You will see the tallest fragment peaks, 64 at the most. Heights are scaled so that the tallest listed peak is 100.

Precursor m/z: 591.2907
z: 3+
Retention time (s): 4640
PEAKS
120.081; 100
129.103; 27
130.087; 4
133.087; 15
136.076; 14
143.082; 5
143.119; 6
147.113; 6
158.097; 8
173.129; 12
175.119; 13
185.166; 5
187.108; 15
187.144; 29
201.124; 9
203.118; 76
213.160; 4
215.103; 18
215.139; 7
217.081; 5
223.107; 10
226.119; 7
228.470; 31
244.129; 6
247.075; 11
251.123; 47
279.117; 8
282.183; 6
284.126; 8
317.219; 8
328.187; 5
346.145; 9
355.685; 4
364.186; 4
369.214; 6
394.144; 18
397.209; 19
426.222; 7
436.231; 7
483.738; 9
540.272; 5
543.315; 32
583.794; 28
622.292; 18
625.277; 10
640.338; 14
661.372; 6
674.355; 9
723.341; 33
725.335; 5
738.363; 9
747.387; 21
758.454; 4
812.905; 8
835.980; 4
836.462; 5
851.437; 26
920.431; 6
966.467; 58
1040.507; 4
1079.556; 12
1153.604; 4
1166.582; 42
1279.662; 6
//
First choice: FMDVISIDKTGENFR (fairly high)
Modifications: none
Theoretical neutral mass: 1770.8611 Da
Precursor error: -6.1 ppm
Share of listed intensity explained: 59%
Bonds covered: 12 of 14
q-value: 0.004
Organism: Homo sapiens
Specificity: one end was not made by the enzyme
Order not shown by the fragments: G11-E12, N13-F14
Interpreted peaks:
- 120.081: Imm-F
- 173.129: internal IS-CO
- 175.119: y1+
- 185.166: internal VI-CO
- 187.108: internal DV-CO
- 201.124: internal IS
- 213.160: internal VI
- 215.103: internal DV
- 244.129: internal DK
- 247.075: internal MD
- 251.123: a2+
- 279.117: b2+
- 328.187: internal DVI
- 346.145: internal MDV
- 394.144: b3+
- 426.222: y7++
- 436.231: y3+
- 483.738: y8++
- 540.272: y9++
- 583.794: y10++
- 622.292: y5+
- 640.338: y11++
- 723.341: y6+
- 747.387: y13++
- 812.905: y14++
- 851.437: y7+
- 966.467: y8+
- 1079.556: y9+
- 1166.582: y10+
- 1279.662: y11+

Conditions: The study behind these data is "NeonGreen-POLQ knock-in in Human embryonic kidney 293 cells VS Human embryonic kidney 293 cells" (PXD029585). The sample originates from Homo sapiens. Conditions of this sample: strain: HEK-293T; material: nuclear extract; extract: mNeonGreen-Trap immunoprecipitation. Proteolytic enzyme: trypsin. Recorded with HCD fragmentation (instrument: Orbitrap Exploris 480).